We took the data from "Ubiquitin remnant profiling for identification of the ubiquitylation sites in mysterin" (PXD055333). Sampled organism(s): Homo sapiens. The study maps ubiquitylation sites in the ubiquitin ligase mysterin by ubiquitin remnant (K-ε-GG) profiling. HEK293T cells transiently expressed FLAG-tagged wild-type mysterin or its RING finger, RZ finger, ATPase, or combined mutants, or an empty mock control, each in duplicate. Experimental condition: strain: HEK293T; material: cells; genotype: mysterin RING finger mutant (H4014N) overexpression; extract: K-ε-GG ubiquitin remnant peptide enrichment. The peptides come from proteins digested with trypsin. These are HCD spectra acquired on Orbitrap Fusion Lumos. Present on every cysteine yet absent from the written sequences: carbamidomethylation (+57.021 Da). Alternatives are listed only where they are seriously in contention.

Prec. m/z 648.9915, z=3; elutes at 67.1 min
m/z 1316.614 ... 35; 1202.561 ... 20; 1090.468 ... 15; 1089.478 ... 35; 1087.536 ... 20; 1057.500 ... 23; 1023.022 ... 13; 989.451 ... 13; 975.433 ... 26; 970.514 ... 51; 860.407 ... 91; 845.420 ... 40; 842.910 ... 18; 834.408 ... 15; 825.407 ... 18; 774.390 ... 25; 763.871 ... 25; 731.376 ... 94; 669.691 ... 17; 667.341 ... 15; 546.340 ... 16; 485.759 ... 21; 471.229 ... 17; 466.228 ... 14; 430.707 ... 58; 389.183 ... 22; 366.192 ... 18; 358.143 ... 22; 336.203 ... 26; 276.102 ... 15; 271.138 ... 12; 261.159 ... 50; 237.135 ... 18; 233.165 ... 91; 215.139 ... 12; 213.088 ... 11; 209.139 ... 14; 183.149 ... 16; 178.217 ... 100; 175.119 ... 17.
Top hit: FLTGPLNLNDPDAK[GG]CR (prob. 0.99)
Modifications: a diglycine remnant of ubiquitin on K14 | Mass error: +0.2 ppm | Share of listed intensity explained: 43% | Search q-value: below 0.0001 | Protein match: Vacuolar fusion protein CCZ1 homolog (CCZ1, P86791) | Taxon: Homo sapiens | Measured neutral mass: 1943.953 Da | Order not shown by the fragments: F1-L2, T3-G4, P5-L6, P11-C15
Ion assignments: 175.119 y1; 860.407 y6; 430.707 y6++; 975.433 y7; 1089.478 y8; 1202.561 y9; 1316.614 y10; 763.871 y12++; 842.910 y14++; 261.159 b2; 233.165 a2; 213.088 int(DP); 215.139 int(LT); 667.341 int(PLNLND)